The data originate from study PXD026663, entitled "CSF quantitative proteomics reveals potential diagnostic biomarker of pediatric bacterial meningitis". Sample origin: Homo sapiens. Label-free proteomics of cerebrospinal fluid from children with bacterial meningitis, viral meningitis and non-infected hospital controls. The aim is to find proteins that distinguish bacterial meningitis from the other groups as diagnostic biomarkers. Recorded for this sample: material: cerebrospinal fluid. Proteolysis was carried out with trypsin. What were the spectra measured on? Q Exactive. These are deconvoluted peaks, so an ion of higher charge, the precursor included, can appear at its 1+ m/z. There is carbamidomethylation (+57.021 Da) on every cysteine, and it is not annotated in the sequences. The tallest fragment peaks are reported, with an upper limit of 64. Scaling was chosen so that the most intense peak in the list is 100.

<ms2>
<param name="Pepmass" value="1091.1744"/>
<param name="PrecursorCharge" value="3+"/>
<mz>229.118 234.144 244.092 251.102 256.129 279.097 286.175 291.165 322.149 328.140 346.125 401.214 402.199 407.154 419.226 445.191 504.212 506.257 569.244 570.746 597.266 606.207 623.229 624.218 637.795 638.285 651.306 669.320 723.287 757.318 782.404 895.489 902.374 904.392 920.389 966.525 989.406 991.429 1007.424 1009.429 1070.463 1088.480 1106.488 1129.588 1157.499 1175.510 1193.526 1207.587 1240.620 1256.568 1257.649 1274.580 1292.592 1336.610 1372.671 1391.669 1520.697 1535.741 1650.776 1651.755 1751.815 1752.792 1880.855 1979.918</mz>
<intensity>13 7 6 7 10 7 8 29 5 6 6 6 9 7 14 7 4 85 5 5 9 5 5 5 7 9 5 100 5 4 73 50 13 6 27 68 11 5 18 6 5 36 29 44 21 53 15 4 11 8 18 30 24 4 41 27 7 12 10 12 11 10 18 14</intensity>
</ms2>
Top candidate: SPHW(kyn)GSTYSVSVVETDYDQYALLYSQGSK (fairly high)
Modifications: oxidation to kynurenine on W4
Molecular formula: C146H211N35O51
Theoretical neutral mass: 3270.4993 Da
Mass error: +0.6 ppm
Bonds covered: 23 of 28
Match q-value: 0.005
Protein: Prostaglandin-H2 D-isomerase (PTGDS, P41222)
Residues: 109-137
Taxon: Homo sapiens
Precursor neutral mass: 3270.501 Da
Peaks accounted for: 229.118 is int. VE, 234.144 is y2+, 244.092 is int. DQ, 251.102 is int. YS, 279.097 is int. DY, 286.175 is int. VSV, 291.165 is y3+, 322.149 is b3+, 328.140 is int. HW(kyn), 346.125 is int. ETD, 401.214 is y4-H2O+, 402.199 is y4-NH3+, 407.154 is int. YDQ, 419.226 is y4+, 445.191 is int. VETD, 504.212 is b9++, 506.257 is y5+, 569.244 is b5+, 597.266 is b11++, 637.795 is b12-H2O++, 651.306 is y6-H2O+, 669.320 is y6+, 757.318 is b7+, 782.404 is y7+, 895.489 is y8+, 902.374 is b8-H2O+, 920.389 is b8+, 966.525 is y9+, 989.406 is b9-H2O+, 1007.424 is b9+, 1088.480 is b10-H2O+, 1106.488 is b10+, 1129.588 is y10+, 1175.510 is b11-H2O+, 1193.526 is b11+, 1240.620 is y11-NH3+, 1257.649 is y11+, 1274.580 is b12-H2O+, 1292.592 is b12+, 1372.671 is y12+, 1391.669 is b13+, 1520.697 is b14+, 1535.741 is y13+, 1650.776 is y14+, 1751.815 is y15+, 1880.855 is y16+, 1979.918 is y17+